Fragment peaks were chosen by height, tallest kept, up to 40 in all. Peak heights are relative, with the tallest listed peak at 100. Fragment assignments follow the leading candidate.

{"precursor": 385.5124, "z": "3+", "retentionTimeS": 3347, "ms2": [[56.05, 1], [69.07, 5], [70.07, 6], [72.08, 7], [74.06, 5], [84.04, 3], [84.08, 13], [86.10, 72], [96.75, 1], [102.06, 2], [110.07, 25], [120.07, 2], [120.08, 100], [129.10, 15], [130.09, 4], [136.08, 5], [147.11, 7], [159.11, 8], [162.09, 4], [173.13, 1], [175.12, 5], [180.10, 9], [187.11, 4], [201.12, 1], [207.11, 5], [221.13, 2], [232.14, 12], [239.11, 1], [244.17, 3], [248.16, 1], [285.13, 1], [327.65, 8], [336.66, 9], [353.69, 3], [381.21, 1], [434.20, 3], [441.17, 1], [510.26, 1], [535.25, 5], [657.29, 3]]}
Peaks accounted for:
m/z 175.12: y1 +R
m/z 232.14: y2 +G
m/z 434.20: y4 +SD
m/z 535.25: y5 +T
m/z 336.66: y6++ +H
m/z 327.65: y6-H2O++
m/z 207.11: a2
m/z 239.11: internal-HT
m/z 285.13: internal-FH
m/z 441.17: internal-HTSD
m/z 74.06: immonium T
m/z 110.07: immonium H
m/z 120.08: immonium F
Peptide matches: {"FSTFHTSDGR": "almost certain, 99%"}
Modified residues: none | Theoretical neutral mass: 1153.5152 Da | Precursor mass error: +0.1 ppm | Matched intensity: 49% | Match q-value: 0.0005 | Residues whose order the peaks leave open: F1-F4, S7-D8

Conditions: Material from Trichoplax sp. H2 was analysed. Conditions of this sample: material: whole animals. Enzyme used for proteolysis: trypsin. The measurements used Q Exactive as the mass spectrometer and HCD for fragmentation.